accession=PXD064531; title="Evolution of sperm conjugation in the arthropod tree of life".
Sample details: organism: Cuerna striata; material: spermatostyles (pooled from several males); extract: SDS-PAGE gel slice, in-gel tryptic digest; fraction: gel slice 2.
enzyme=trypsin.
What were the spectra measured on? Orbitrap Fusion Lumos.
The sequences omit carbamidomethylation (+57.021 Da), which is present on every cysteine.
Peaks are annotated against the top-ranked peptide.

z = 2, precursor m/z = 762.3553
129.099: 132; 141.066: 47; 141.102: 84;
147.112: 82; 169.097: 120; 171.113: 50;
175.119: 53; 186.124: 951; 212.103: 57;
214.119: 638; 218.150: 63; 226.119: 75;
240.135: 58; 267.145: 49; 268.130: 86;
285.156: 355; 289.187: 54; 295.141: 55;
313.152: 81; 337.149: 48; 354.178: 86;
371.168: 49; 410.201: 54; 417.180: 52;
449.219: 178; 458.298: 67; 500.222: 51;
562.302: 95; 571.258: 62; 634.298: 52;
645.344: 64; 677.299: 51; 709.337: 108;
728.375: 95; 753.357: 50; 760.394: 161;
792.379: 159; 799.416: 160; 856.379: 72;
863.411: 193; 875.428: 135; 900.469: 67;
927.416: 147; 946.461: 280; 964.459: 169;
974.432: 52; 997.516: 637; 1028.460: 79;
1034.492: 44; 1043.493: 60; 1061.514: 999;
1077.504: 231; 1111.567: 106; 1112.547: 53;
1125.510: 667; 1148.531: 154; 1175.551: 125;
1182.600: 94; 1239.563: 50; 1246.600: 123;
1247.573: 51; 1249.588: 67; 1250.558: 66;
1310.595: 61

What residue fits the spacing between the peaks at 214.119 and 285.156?
Peak-to-peak difference 71.037; matches alanine (A), residue mass 71.037.

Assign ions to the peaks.
* 147.112 = y1 +K
* 218.150 = y2 +A
* 289.187 = y3 +A
* 449.219 = y4 +C
* 562.302 = y5 +L
* 709.337 = y6 +M(+15.99)
* 856.379 = y7 +M(+15.99)
* 927.416 = y8 +A
* 1028.460 = y9 +T
* 1125.510 = y10 +P
* 1239.563 = y11 +N
* 1310.595 = y12 +A
* 214.119 = b2 +NV
* 285.156 = b3 +A
* 645.344 = y6-CH4SO
* 792.379 = y7-CH4SO
* 863.411 = y8-CH4SO
* 964.459 = y9-CH4SO
* 1061.514 = y10-CH4SO
* 1175.551 = y11-CH4SO
* 1246.600 = y12-CH4SO
* 267.145 = b3-H2O
* 268.130 = b3-NH3
* 186.124 = a2
* 753.357 = prec-H2O++
* 295.141 = int(NPT-H2O)
* 313.152 = int(NPT)
* 417.180 = int(PTAM(+15.99))
* 677.299 = int(PTAM(+15.99)M(+15.99)L)

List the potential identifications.
NVANPTAM(+15.99)M(+15.99)LCAAK (prob. 99%)

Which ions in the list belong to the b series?
b2 and b3.

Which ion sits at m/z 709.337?
The m/z 709.337 peak is y6, meaning the last 6 residues (MLCAAK), charge 1+.